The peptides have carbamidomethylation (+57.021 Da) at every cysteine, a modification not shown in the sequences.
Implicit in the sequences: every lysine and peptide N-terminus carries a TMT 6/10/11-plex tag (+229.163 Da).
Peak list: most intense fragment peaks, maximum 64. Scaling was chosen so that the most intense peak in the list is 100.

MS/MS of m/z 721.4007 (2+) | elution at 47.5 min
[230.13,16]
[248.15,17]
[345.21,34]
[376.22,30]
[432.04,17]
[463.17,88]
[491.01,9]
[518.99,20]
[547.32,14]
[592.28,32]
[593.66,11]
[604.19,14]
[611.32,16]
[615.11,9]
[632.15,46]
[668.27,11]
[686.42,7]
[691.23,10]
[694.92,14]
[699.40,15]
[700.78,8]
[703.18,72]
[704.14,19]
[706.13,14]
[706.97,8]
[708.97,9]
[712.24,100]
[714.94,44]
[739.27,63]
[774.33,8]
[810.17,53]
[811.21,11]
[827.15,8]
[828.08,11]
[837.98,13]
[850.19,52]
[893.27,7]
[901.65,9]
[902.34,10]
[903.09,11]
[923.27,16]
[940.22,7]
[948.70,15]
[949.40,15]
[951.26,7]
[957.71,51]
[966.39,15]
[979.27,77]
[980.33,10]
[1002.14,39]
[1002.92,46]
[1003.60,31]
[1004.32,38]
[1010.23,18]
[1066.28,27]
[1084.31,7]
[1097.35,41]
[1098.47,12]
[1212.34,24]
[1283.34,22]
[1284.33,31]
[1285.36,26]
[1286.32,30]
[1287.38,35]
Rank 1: DSSLAFESK, probability 99%
PTMs: only the fixed ones
Matched peaks: 712.24 precursor-H2O++; 463.17 y2; 979.27 b7; 703.18 b5; 739.27 y4; 810.17 y5; 850.19 b6; 632.15 b4; 1097.35 y8; 345.21 b1; 592.28 y3; 376.22 y1; 1066.28 b8; 518.99 b3; 704.14 b5 13C; 1010.23 y7; 432.04 b2; 923.27 y6; 604.19 a4; 1098.47 y8 13C; 811.21 y5 13C; 980.33 b7 13C; 491.01 a3; 951.26 a7

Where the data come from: Sampled organism(s): Mus musculus. Digested with trypsin. Fragmentation mode: CID. Fragments were measured at unit resolution, so match them within 0.5 m/z.